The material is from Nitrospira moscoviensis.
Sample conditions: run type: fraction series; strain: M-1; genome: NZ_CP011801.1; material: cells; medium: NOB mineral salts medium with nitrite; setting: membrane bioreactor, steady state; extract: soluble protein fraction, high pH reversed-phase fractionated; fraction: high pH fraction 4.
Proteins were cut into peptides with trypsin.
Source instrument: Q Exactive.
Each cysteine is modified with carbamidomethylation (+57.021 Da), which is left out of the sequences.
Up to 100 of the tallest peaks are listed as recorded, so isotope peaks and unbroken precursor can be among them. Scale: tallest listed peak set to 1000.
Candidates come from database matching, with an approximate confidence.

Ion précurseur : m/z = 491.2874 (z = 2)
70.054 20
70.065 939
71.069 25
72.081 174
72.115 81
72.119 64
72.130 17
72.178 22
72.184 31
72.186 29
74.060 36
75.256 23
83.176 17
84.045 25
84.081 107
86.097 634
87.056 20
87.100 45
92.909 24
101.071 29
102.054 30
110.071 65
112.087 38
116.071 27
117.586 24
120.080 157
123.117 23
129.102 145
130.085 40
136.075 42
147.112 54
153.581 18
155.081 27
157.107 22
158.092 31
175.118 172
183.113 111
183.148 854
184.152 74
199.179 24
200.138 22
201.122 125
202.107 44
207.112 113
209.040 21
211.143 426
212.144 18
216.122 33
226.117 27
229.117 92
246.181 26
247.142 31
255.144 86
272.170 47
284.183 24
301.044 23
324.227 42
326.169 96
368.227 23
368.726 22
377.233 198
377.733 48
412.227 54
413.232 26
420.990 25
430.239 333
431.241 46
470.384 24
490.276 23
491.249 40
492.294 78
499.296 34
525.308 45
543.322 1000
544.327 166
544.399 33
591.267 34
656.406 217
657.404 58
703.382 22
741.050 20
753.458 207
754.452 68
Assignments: y5 (543.32) | immonium P (70.07) | internal-PI-CO (183.15) | immonium L/I (86.10) | internal-PI (211.14) | y4 (430.24) | y6 (656.41) | y7 (753.46) | y7 2+ (377.23) | y1 (175.12) | y5 isotope (544.33) | a2 (201.12) | y4-NH3 2+ (207.11) | b3 (326.17) | b2 (229.12) | y2-NH3 (255.14) | internal-PI-CO isotope (184.15) | y6 isotope (657.40) | y4-H2O (412.23) | y7 2+ isotope (377.73) | y2 (272.17) | y4 isotope (431.24) | y5-H2O (525.31) | immonium L/I isotope (87.10) | internal-PIL (324.23) | immonium R-NH3 (112.09) | immonium T (74.06) | y1-NH3 (158.09) | y4-H2O isotope (413.23) | immonium P isotope (71.07) | y7-H2O 2+ (368.23) | y7-H2O 2+ isotope (368.73) | y1-H2O (157.11) | internal-PI isotope (212.14)
First choice: LDPILGTPR [99%]
Elemental formula: C44H76N12O13
Precursor mass error: -5.3 ppm
Explained intensity: 75%
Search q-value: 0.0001
Protein's organism: Nitrospira moscoviensis